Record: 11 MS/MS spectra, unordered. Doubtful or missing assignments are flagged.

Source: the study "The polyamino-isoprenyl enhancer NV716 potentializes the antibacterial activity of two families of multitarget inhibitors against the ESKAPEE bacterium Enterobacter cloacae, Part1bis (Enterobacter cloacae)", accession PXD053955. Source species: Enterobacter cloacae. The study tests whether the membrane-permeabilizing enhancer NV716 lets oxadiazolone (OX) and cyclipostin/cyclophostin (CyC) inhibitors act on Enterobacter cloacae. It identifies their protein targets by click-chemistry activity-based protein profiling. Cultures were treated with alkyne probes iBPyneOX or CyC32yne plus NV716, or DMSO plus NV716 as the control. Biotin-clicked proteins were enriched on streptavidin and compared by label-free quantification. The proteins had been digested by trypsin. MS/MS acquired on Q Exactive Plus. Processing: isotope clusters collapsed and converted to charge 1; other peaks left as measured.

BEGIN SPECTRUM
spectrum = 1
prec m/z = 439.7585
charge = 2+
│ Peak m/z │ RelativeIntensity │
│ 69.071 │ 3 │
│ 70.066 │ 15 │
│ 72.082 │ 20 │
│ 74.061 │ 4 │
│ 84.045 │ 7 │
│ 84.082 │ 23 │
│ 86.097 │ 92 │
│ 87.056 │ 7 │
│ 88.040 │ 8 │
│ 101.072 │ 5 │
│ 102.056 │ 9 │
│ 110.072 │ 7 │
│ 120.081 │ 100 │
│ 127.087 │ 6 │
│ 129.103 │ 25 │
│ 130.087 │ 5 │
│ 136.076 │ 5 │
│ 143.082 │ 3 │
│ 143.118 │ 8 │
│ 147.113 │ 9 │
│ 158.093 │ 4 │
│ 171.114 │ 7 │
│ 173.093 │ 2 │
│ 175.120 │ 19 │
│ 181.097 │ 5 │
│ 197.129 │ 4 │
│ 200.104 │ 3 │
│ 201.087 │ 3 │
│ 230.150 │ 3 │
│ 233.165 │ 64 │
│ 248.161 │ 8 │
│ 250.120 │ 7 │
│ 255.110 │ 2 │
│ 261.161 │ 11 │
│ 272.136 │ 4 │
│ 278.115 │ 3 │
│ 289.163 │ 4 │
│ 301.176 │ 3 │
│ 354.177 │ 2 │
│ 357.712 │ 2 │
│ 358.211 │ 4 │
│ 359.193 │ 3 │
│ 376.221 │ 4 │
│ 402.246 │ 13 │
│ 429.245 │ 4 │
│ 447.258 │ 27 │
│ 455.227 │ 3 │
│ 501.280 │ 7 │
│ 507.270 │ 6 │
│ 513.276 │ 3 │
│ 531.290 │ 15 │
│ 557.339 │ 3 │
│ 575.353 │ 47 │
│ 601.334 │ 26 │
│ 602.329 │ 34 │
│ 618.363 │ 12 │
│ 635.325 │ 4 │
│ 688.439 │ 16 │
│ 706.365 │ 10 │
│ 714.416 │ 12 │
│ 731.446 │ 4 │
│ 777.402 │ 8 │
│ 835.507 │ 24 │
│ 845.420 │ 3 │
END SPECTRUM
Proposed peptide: FLK[+43.0058]AQTK
Conf.: probable
Chemical formula: C40H67N11O11
Bond coverage: 6 of 6
Taxon: Enterobacter cloacae
Observed mass: 877.502 Da
Stretches of unproven order: none
Ion assignments:
immonium T	74.061
immonium Q-17	84.045
immonium K-17	84.082
immonium L/I	86.097
immonium Q	101.072
immonium F	120.081
y1-18	129.103
y1-17	130.087
y1	147.113
internal AQ	200.104
y2-18	230.150
a2	233.165
y2	248.161
b2	261.161
y6-17^2	357.712
y3-18	358.211
y3-17	359.193
y3	376.221
y4-18	429.245
y4	447.258
y5-17	601.334
y5	618.363
y6-17	714.416
y6	731.446

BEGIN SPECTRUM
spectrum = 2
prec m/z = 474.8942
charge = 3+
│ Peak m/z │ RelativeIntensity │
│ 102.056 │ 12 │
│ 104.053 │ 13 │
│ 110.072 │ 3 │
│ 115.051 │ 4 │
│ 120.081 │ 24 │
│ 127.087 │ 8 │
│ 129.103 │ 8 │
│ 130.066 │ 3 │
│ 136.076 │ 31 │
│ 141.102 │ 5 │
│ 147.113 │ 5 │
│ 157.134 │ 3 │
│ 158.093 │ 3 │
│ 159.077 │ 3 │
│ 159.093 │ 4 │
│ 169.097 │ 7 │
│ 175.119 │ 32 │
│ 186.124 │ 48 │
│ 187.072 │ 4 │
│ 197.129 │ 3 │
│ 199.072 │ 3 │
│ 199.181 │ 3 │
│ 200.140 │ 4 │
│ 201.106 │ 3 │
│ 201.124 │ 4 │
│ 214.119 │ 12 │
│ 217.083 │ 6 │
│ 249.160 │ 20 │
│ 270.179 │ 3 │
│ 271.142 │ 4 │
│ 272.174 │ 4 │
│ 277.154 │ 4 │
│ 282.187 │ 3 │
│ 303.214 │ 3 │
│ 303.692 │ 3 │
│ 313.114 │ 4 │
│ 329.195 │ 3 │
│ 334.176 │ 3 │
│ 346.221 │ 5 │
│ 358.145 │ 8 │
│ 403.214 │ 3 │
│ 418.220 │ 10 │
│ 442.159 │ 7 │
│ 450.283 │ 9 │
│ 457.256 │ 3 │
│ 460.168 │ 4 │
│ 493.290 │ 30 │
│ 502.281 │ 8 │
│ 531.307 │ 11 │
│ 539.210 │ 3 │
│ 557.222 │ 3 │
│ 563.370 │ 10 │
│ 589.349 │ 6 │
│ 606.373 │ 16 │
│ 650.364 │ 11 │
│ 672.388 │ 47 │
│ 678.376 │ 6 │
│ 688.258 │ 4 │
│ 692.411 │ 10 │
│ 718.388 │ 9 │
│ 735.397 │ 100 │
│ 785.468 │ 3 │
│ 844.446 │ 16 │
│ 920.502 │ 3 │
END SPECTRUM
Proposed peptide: GGSEEPMELFK[+43.0058]R
Conf.: probable
Chemical formula: C60H95N17O21S
Bond coverage: 8 of 11
Observed mass: 1421.661 Da
Stretches of unproven order: S3-E5
Ion assignments:
immonium E	102.056
immonium M	104.053
b2	115.051
immonium F	120.081
y1-17	158.093
y1	175.119
y4^2	303.692
b4-18	313.114
y2-17	329.195
y2	346.221
internal EPM	358.145
b5-18	442.159
b5	460.168
y3	493.290
b6-18	539.210
b6	557.222
y4-17	589.349
y4	606.373
b7	688.258
y5-17	718.388

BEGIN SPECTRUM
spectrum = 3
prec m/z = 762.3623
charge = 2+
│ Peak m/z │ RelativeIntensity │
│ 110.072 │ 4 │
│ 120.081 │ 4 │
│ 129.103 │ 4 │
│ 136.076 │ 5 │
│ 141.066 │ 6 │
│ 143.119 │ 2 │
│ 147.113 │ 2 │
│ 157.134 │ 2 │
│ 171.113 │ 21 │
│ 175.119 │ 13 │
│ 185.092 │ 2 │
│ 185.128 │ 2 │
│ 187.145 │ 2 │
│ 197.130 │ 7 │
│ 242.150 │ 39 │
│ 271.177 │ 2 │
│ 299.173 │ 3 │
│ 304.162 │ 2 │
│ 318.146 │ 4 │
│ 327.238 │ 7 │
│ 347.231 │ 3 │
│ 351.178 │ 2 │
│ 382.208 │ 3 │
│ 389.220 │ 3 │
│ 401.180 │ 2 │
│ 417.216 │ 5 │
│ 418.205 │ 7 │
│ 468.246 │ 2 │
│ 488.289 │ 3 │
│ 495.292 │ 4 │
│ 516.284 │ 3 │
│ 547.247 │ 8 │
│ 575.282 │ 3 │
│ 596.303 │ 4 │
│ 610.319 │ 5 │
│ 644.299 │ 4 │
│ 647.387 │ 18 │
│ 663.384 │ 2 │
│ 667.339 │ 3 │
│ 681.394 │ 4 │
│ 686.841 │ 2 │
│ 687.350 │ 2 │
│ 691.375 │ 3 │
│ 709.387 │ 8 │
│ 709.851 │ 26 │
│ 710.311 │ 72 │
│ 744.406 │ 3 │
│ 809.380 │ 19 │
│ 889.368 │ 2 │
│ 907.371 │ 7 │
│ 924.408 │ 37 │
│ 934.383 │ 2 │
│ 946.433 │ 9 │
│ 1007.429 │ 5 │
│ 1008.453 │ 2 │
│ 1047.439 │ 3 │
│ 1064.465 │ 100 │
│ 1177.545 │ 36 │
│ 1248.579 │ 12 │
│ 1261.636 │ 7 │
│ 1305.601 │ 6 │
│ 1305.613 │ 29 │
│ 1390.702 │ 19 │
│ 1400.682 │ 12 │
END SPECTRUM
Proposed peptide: IGALGM[+57.0215]DVYENER
Conf.: possible
Observed mass: 1522.710 Da
Ion assignments:
immonium Y	136.076
a2	143.119
b2	171.113
y1	175.119
b3	242.150
internal GALG	299.173
y2	304.162
y3-17	401.180
y3	418.205
y4	547.247
y5	710.311
y6	809.380
y7	924.408

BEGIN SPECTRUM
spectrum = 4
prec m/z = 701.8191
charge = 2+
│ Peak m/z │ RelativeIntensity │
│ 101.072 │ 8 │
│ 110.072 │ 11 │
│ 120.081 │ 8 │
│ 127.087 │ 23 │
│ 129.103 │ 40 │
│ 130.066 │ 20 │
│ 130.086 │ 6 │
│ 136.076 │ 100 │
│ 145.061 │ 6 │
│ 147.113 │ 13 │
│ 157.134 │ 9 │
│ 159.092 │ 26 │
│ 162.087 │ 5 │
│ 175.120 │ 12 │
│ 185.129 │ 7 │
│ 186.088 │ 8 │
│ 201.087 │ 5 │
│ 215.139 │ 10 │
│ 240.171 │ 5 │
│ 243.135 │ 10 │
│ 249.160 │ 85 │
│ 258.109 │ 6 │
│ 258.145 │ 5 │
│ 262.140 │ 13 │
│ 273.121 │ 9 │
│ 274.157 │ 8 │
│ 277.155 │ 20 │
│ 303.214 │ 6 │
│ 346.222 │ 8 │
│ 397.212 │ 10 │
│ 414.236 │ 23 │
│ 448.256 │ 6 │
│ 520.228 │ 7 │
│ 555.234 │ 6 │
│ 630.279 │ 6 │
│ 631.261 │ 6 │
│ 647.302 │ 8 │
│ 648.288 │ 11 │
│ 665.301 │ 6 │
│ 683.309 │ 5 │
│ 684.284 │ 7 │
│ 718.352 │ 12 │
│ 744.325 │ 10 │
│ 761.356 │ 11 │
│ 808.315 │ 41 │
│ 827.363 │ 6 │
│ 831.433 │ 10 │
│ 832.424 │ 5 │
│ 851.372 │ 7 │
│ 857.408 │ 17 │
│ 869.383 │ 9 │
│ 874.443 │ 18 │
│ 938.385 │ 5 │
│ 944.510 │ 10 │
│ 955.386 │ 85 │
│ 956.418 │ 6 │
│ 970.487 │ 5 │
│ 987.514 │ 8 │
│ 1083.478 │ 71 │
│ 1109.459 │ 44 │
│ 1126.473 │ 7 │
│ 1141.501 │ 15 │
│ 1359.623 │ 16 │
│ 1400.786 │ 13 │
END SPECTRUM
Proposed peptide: YIK[+43.0058]FC[+57.0215]QEEDK
Conf.: probable
Chemical formula: C61H91N15O21S
Bond coverage: 7 of 9
Observed mass: 1401.624 Da
Stretches of unproven order: Y1-I2
Ion assignments:
immonium Q	101.072
immonium F	120.081
y1-18	129.103
y1-17	130.086
immonium Y	136.076
y1	147.113
a2	249.160
internal QE	258.109
y2	262.140
b2	277.155
b3	448.256
y4	520.228
y8-17^2	555.234
y5-18	630.279
y5-17	631.261
y5	648.288
y6	808.315
y7	955.386
y8-17	1109.459
b8	1141.501

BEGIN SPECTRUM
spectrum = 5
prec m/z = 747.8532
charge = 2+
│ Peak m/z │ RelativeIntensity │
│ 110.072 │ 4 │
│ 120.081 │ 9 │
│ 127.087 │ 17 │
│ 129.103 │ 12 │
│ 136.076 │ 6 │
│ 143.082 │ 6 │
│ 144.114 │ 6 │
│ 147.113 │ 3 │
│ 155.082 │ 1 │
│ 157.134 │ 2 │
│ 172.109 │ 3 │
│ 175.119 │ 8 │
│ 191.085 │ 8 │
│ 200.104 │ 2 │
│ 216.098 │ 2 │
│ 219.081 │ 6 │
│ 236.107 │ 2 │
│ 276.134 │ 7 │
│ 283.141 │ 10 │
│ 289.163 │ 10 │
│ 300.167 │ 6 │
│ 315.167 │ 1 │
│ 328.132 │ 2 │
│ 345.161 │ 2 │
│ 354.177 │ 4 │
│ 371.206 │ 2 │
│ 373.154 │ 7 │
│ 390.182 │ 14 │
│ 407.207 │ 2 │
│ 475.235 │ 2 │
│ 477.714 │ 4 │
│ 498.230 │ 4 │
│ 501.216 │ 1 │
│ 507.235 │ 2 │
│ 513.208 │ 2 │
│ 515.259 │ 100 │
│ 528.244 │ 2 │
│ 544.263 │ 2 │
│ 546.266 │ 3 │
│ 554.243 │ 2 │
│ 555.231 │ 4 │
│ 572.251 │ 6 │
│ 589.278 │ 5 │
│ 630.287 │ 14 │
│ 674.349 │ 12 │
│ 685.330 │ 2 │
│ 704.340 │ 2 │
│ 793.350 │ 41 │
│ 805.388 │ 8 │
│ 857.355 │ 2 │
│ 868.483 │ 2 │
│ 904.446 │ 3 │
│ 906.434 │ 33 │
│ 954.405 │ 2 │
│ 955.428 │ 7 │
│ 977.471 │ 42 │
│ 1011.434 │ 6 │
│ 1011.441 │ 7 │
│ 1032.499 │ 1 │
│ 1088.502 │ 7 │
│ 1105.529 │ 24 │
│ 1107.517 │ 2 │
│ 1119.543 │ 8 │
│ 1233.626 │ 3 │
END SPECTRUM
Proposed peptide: SMK[+43.0058]QAIYDPENR
Conf.: probable
Chemical formula: C62H99N19O22S
Bond coverage: 10 of 11
Observed mass: 1493.692 Da
Stretches of unproven order: P9-E10
Ion assignments:
immonium Y	136.076
internal QA-28	172.109
y1	175.119
a2	191.085
internal QA	200.104
b2	219.081
y2	289.163
internal K[+43.0058]Q	300.167
internal K[+43.0058]QA	371.206
b3-17	373.154
b3	390.182
y4-17	498.230
b4-17	501.216
y4	515.259
y9-18^2	544.263
b5-17	572.251
b5	589.278
y5	630.287
b6-17	685.330
y11^2	704.340
y6	793.350
y7	906.434
y8	977.471
y9-17	1088.502
y9	1105.529

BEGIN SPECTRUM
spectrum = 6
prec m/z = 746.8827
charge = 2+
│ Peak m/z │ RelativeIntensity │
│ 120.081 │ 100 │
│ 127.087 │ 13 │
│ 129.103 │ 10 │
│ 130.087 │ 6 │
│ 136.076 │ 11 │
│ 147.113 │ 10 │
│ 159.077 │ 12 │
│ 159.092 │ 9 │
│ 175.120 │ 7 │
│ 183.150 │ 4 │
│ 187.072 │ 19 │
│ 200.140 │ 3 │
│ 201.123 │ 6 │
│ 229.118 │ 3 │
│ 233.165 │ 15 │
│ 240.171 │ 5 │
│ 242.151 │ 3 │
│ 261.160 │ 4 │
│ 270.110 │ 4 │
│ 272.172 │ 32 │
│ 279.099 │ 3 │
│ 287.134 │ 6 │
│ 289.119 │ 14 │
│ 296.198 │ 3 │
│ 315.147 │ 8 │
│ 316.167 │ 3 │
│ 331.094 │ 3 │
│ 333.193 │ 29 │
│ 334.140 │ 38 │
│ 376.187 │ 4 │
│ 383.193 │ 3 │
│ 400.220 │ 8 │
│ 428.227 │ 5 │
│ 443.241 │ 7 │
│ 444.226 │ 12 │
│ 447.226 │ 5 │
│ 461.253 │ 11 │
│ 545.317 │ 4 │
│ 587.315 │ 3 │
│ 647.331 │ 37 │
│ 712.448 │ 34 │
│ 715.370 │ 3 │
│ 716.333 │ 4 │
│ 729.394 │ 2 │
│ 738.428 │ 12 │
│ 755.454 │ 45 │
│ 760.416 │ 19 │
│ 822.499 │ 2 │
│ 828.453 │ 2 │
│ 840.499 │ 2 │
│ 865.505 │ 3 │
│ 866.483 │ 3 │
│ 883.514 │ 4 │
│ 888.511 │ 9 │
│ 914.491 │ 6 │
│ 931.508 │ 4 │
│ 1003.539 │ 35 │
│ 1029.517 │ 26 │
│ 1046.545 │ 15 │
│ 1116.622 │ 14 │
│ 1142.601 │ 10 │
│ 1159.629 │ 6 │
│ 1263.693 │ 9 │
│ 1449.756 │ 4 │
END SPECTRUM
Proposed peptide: DAFIDK[+43.0058]IWQWK
Conf.: probable
Chemical formula: C72H101N17O18
Bond coverage: 8 of 10
Observed mass: 1491.751 Da
Stretches of unproven order: D1-A2, D5-K6
Ion assignments:
immonium F	120.081
y1-18	129.103
y1-17	130.087
y1	147.113
a2	159.077
immonium W	159.092
b2	187.072
internal ID-28	201.123
internal ID	229.118
internal FI-28	233.165
internal FI	261.160
internal DK[+43.0058]	287.134
internal WQ	315.147
y2-17	316.167
y2	333.193
b3	334.140
internal FID	376.187
internal IDK[+43.0058]	400.220
internal IWQ	428.227
y3-18	443.241
y3-17	444.226
b4	447.226
y3	461.253
y4	647.331
b6-17	716.333
y5	760.416
y6-17	914.491
y7-17	1029.517
y7	1046.545
y8-17	1142.601
y8	1159.629

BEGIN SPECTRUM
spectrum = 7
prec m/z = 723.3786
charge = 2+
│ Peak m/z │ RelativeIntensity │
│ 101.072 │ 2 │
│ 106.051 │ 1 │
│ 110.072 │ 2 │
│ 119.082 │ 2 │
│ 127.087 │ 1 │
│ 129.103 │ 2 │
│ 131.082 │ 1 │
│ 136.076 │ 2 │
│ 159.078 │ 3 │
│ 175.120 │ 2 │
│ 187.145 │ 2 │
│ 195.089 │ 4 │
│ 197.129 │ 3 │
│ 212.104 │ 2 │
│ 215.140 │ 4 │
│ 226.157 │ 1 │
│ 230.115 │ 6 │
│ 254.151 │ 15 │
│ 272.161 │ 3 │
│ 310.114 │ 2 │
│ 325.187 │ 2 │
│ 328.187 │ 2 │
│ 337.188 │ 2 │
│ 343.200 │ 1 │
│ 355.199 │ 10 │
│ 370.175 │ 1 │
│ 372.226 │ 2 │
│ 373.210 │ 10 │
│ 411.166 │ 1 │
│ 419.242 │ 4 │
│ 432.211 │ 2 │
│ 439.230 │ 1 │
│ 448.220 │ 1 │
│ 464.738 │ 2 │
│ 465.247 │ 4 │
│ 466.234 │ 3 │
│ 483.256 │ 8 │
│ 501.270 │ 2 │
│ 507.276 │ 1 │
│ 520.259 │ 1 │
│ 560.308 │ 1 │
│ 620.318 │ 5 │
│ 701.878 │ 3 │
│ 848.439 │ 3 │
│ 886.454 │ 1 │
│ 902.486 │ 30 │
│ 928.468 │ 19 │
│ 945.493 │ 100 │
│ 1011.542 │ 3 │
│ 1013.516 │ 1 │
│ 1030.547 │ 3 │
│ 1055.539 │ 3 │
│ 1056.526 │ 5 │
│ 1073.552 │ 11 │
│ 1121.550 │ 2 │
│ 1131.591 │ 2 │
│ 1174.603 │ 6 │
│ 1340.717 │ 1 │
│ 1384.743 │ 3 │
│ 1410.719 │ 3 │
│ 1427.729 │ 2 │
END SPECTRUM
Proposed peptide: GTLTQPGK[+43.0058]NSPFR
Conf.: probable
Chemical formula: C62H100N20O20
Bond coverage: 8 of 12
Taxon: Enterobacter cloacae
Observed mass: 1444.743 Da
Stretches of unproven order: G1-T2, G7-K8, N9-S10, P11-F12
Ion assignments:
immonium Q	101.072
a2	131.082
b2	159.078
y1	175.120
internal TL-28	187.145
internal TL-18	197.129
internal TQ-18	212.104
internal TL	215.140
internal TQ	230.115
b3-18	254.151
b3	272.161
internal LTQ-18	325.187
internal LTQ	343.200
b4-18	355.199
b4	373.210
y3	419.242
y8-17^2	464.738
b5-18	483.256
b5	501.270
y5	620.318
y7	848.439
y8-17	928.468
y8	945.493
y9-18	1055.539
y9-17	1056.526
y9	1073.552
y10	1174.603

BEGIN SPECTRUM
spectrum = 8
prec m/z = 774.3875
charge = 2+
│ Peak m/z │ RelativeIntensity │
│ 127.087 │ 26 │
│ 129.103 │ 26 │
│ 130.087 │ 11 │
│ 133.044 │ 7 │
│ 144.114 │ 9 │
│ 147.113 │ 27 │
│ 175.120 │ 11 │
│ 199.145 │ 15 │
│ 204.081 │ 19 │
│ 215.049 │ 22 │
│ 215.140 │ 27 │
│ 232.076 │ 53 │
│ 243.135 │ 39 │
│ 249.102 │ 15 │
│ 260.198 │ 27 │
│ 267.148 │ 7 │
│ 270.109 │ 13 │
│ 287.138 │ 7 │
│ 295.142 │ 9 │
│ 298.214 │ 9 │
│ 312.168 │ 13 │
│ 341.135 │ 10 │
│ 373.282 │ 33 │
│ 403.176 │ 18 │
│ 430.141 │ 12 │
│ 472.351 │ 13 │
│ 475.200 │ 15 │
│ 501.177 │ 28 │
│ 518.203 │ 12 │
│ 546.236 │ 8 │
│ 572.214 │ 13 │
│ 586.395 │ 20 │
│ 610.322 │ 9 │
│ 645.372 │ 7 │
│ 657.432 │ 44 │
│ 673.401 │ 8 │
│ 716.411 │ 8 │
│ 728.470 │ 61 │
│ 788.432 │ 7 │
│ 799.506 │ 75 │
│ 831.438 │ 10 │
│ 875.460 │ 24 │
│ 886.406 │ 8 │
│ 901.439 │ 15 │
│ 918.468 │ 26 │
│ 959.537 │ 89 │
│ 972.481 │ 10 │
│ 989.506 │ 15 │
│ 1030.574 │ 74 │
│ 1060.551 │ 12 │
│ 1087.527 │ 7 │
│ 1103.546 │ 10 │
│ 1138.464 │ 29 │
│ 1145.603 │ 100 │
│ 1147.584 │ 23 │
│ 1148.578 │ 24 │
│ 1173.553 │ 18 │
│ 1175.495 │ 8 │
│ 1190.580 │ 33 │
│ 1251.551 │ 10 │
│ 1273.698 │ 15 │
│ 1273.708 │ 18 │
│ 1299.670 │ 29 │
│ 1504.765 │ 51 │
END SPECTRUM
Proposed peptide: AC[+57.0215]K[+43.0058]DAC[+57.0215]AAANVLLK
Conf.: probable
Chemical formula: C63H110N20O21S2
Bond coverage: 12 of 13
Observed mass: 1546.760 Da
Stretches of unproven order: A1-C2
Ion assignments:
y1-18	129.103
y1-17	130.087
immonium C(cam)	133.044
y1	147.113
a2	204.081
b2	232.076
y2	260.198
internal K[+43.0058]D	287.138
y3	373.282
b3	403.176
y4	472.351
b4-17	501.177
b4	518.203
b5-17	572.214
y5	586.395
y6	657.432
y7	728.470
y8	799.506
y9	959.537
y10	1030.574
y11	1145.603
b11	1175.495
y12-17	1299.670

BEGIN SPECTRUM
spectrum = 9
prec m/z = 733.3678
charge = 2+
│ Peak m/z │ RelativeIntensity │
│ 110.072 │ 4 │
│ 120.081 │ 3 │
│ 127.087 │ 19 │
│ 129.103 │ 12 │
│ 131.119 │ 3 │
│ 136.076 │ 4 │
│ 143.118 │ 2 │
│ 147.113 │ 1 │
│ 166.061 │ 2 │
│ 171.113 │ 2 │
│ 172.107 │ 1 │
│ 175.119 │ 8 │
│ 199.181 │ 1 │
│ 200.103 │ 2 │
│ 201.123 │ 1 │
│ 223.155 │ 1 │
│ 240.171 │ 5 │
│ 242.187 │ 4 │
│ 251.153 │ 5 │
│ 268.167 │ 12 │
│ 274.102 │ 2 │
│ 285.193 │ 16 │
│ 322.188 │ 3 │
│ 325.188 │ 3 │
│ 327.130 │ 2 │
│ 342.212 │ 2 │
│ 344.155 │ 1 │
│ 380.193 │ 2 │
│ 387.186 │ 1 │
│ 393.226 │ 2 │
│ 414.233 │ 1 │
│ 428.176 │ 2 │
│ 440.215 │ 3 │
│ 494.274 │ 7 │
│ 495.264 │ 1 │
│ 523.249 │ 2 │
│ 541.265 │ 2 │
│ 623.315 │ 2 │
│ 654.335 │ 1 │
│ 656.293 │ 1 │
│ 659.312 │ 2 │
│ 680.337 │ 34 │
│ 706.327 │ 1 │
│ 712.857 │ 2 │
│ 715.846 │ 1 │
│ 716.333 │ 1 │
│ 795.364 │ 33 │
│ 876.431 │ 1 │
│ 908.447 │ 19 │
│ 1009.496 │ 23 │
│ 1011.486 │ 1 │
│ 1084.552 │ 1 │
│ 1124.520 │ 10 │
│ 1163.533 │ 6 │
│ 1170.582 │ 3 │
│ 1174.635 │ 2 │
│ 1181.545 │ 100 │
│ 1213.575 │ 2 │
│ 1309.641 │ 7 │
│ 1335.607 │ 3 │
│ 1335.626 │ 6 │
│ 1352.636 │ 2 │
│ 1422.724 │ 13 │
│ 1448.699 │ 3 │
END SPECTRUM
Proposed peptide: LK[+43.0058]GDTLDGETAFR
Conf.: probable
Chemical formula: C62H100N18O23
Bond coverage: 12 of 12
Taxon: Enterobacter cloacae
Observed mass: 1464.721 Da
Stretches of unproven order: none
Ion assignments:
immonium F	120.081
y1	175.119
b2-17	268.167
internal GDT	274.102
b2	285.193
y2	322.188
b3-17	325.188
b3	342.212
internal K[+43.0058]GD	344.155
internal GDTL	387.186
y3	393.226
b4-17	440.215
y4	494.274
b5-17	541.265
y5	623.315
y6	680.337
y7	795.364
y8	908.447
y9	1009.496
y10	1124.520
y11-18	1163.533
y11	1181.545
y12-17	1335.626
y12	1352.636

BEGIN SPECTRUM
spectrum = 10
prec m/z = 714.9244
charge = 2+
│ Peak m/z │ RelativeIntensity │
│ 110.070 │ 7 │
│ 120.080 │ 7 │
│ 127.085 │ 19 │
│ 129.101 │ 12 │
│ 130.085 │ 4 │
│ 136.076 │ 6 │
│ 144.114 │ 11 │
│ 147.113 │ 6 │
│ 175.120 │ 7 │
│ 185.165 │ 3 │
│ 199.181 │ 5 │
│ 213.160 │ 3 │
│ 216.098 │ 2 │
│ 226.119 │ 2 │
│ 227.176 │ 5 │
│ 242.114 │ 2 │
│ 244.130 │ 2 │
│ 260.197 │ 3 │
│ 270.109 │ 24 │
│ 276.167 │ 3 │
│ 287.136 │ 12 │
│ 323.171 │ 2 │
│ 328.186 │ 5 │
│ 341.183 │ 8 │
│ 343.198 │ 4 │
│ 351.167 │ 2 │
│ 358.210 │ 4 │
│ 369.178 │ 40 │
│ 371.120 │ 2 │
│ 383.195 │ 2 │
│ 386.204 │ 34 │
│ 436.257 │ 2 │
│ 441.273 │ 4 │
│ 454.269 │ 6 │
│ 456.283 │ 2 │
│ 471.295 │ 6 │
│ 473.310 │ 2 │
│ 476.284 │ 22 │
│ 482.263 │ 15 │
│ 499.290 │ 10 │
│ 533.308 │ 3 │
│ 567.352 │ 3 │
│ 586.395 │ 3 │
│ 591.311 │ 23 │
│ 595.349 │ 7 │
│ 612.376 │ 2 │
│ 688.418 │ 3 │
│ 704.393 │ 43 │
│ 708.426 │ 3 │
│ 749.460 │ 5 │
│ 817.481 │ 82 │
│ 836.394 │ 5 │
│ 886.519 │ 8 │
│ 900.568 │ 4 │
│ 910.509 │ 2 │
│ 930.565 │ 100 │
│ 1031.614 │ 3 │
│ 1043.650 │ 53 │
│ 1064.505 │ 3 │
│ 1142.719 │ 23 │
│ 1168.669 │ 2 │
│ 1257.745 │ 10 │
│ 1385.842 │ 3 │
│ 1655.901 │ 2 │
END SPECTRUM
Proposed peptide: K[+43.0058]DVIILLDSITR
Conf.: probable
Chemical formula: C63H113N17O20
Bond coverage: 10 of 11
Taxon: Enterobacter cloacae
Observed mass: 1427.834 Da
Stretches of unproven order: S9-I10
Ion assignments:
a1	144.114
y1	175.120
internal VI-28	185.165
internal II-28	199.181
internal VI	213.160
internal II	227.176
b2-17	270.109
y2	276.167
b2	287.136
internal DVI	328.186
a3	358.210
b3-17	369.178
b3	386.204
internal DVII	441.273
a4	471.295
y4	476.284
b4-17	482.263
b4	499.290
y5	591.311
b5-17	595.349
b5	612.376
y6	704.393
b6-17	708.426
y7	817.481
y8	930.565
y9	1043.650
y10	1142.719
y11	1257.745

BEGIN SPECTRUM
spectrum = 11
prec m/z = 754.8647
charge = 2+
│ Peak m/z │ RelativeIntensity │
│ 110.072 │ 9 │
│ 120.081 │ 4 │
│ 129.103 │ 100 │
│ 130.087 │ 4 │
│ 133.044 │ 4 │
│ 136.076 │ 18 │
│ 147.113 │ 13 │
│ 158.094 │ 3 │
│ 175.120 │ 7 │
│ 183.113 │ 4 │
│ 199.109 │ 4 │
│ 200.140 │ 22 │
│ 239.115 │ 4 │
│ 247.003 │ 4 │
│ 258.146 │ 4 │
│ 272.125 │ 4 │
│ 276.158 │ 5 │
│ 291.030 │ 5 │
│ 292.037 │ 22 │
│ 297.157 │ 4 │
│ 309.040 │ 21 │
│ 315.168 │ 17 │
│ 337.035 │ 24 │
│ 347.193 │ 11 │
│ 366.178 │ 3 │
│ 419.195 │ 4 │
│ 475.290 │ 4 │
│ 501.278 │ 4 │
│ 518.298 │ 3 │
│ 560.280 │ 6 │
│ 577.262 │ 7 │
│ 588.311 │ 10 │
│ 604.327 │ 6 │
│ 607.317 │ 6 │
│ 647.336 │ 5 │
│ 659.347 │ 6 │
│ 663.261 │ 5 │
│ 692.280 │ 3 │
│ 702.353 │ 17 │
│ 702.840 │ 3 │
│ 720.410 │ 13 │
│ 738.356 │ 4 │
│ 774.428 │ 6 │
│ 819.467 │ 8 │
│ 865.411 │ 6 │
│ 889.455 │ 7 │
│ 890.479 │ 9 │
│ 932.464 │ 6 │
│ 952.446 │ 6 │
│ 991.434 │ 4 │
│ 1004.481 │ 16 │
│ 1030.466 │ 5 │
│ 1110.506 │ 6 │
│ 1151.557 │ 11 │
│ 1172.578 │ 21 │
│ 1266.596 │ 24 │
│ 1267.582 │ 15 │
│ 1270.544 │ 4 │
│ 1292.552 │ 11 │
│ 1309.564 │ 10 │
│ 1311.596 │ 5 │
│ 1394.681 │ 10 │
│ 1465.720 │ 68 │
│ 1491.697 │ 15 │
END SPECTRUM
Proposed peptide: AKDFDDAVEK[+43.0058]AEK
Conf.: probable
Chemical formula: C64H101N17O25
Bond coverage: 9 of 12
Observed mass: 1507.715 Da
Stretches of unproven order: A1-K2, F4-D5, A7-V8
Ion assignments:
immonium F	120.081
y1-18	129.103
y1-17	130.087
y1	147.113
b2-17	183.113
b2	200.140
y2-18	258.146
y2	276.158
b3-18	297.157
b3	315.168
y3	347.193
y4	518.298
b5	577.262
y5	647.336
b6	692.280
y8	932.464
b9	991.434
y9-17	1030.466
y11-17	1292.552